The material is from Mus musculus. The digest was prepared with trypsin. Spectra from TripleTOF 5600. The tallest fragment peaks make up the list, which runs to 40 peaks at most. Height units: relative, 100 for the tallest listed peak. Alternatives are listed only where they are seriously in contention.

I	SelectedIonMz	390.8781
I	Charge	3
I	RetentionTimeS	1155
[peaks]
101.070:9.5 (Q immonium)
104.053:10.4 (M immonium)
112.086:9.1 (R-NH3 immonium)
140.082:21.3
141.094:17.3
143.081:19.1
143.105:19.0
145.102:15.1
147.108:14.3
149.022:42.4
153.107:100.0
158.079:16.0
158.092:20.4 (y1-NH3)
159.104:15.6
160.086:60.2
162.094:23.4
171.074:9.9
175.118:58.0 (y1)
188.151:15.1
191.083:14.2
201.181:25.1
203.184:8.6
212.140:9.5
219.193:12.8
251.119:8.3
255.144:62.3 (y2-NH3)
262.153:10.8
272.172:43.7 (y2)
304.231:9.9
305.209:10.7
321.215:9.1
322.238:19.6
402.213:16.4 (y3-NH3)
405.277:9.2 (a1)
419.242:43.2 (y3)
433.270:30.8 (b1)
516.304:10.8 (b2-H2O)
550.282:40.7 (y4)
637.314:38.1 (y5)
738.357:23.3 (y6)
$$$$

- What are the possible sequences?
  [iTRAQ8plex]-QTSMFPR (0.99)

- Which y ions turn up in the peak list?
  y1, y2, y3, y4, y5 and y6.

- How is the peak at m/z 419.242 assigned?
  m/z 419.242 is due to y3, that is, the last 3 residues (FPR), charge 1+.

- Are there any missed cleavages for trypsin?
  The peptide contains none.

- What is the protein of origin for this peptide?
  Aspartate--tRNA ligase, cytoplasmic (Dars1, Q922B2), residues 488 to 494.